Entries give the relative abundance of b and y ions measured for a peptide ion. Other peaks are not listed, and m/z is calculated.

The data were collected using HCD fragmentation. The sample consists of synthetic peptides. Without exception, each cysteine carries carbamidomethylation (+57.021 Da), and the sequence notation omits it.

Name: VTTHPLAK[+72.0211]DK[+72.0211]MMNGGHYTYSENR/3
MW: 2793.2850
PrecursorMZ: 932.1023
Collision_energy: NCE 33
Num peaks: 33
175.119 418 y1
201.123 179 b2
289.162 667 y2
418.204 114 y3
439.230 671 b4
505.237 651 y4
535.239 263 y8^2
618.335 106 b10^2
649.281 138 y11^2
649.367 159 b6
668.300 614 y5
714.802 133 y12^2
720.404 107 b7
769.348 999 y6
880.380 329 y14^2
920.520 145 b8
932.411 741 y7
937.893 141 y15^2
1035.547 335 b9
1069.470 509 y8
1073.470 250 y17^2
1126.491 213 y9
1130.012 128 y18^2
1178.538 824 y19^2
1183.513 653 y10
1235.663 318 b10
1297.556 845 y11
1366.703 221 b11
1428.596 545 y12
1559.637 409 y13
1725.830 124 b15
1759.753 214 y14
1874.780 190 y15

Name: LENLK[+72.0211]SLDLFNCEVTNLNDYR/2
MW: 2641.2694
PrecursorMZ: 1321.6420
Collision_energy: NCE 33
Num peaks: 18
175.119 158 y1
243.134 267 b2
338.182 999 y2
357.177 551 b3
453.209 62 y3
470.261 122 b4
567.252 140 y4
670.377 99 b5
680.336 112 y5
757.409 35 b6
794.379 157 y6
870.493 15 b7
895.427 321 y7
924.956 115 b15^2
985.520 28 b8
994.495 164 y8
1123.538 109 y9
1153.054 48 b19^2

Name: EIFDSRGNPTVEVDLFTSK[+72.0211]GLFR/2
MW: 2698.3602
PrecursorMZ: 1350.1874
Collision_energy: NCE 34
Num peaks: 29
175.119 232 y1
243.134 51 b2
322.187 43 y2
435.271 24 y3
492.293 62 y4
692.409 50 y5
748.362 82 b6
779.441 60 y6
880.489 26 y7
919.427 113 b8
1027.557 72 y8
1054.560 38 y18^2
1098.076 999 y19^2
1117.527 29 b10
1140.641 605 y9
1189.597 33 b21^2
1216.596 63 b11
1255.668 96 y10
1285.666 82 y22^2
1345.638 89 b12
1354.737 131 y11
1444.707 50 b13
1483.779 86 y12
1559.734 273 b14
1582.848 42 y13
1672.818 28 b15
1780.948 185 y15
1819.886 41 b16
1952.012 63 y17

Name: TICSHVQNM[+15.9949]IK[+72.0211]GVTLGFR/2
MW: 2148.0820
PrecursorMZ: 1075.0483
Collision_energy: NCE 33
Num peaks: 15
175.119 408 y1
215.139 241 b2
379.209 430 y3
492.293 288 y4
593.341 632 y5
600.779 130 b10^2
692.409 150 y6
749.430 999 y7
844.451 115 y14^2
887.967 116 y15^2
949.547 699 y8
1062.631 484 y9
1323.709 219 y11
1451.767 537 y12
1550.836 155 y13

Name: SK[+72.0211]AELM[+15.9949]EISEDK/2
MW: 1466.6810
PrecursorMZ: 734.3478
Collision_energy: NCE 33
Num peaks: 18
147.113 97 y1
262.140 248 y2
288.155 999 b2
359.193 665 b3
391.182 87 y3
478.214 668 y4
488.235 139 b4
490.734 18 y8^2
591.298 252 y5
601.319 28 b5
690.832 20 y11^2
720.341 233 y6
748.355 13 b6
867.376 235 y7
877.397 29 b7
980.461 268 y8
1109.503 366 y9
1180.540 911 y10

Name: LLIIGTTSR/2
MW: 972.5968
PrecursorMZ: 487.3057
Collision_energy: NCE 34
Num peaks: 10
175.119 227 y1
227.175 838 b2
262.151 21 y2
340.259 108 b3
363.199 28 y3
464.246 95 y4
521.268 963 y5
634.352 999 y6
747.436 917 y7
860.520 98 y8

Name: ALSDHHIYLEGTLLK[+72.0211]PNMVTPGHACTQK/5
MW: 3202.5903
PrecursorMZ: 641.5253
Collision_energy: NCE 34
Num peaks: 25
147.113 181 y1
185.128 136 b2
272.160 50 b3
275.171 43 y2
376.219 80 y3
387.698 70 b7^2
401.187 107 y7^2
469.230 304 b8^2
524.246 55 b5
525.772 345 b9^2
590.293 555 b10^2
607.287 58 y5
618.804 538 b11^2
669.328 999 b12^2
725.870 378 b13^2
774.389 398 b7
782.412 185 b14^2
801.367 197 y7
937.453 354 b8
1050.537 339 b9
1179.579 193 b10
1236.601 68 b11
1337.648 177 b12
1450.733 93 b13
1563.817 101 b14